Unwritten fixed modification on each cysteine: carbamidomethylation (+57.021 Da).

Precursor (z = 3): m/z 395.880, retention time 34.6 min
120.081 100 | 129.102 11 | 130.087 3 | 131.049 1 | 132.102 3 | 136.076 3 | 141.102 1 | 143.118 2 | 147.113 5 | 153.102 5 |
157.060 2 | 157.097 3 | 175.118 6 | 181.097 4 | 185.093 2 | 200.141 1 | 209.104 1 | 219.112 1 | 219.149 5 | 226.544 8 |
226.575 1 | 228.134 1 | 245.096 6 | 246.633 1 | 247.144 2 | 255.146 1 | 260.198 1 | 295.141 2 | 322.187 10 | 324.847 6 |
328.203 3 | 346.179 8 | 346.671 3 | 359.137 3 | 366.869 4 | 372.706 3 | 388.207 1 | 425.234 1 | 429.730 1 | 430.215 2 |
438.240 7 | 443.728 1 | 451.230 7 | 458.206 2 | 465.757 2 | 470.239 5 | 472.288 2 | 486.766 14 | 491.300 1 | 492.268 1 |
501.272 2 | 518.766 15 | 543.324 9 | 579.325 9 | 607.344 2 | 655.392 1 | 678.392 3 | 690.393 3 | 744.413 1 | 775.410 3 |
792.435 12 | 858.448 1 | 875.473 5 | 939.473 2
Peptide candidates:
  SPASVHAEFLK [confident, 99%]
PTMs: none
Source protein: Iron only hydrogenase large subunit (Ferpe_0857, H9UBS8)
Location: 171-181
Species: Fervidobacterium pennivorans
Precursor neutral mass: 1184.618 Da
Explained peaks:
  147.113 y1
  260.198 y2
  607.344 y5
  744.413 y6
  372.706 y6 2+
  465.757 y8 2+
  501.272 y9 2+
  366.869 y10 3+
  185.093 b2
  129.102 y1-H2O
  130.087 y1-NH3
  492.268 y9-H2O 2+
  157.097 a2
  228.134 a3
  120.081 Imm-F
Probable co-eluting peptide: FPM[Oxidation]NVKEFR (3+, m/z 395.20): y1 175.118, y2 322.187, y3 451.230, y4 579.325, y5 678.392, y6 792.435, y7 939.473

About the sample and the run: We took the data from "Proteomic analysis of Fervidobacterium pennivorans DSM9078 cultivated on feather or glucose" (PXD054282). The origin of the sample is Fervidobacterium pennivorans DSM 9078. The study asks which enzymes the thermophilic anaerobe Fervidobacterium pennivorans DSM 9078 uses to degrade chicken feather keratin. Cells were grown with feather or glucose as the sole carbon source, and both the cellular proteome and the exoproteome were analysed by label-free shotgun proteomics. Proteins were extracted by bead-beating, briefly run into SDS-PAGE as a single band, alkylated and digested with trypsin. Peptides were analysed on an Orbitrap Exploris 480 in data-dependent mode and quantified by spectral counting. Experimental condition: strain: DSM 9078; genome: CP003260. Cleaved with trypsin. Acquisition instrument: Orbitrap Exploris 480.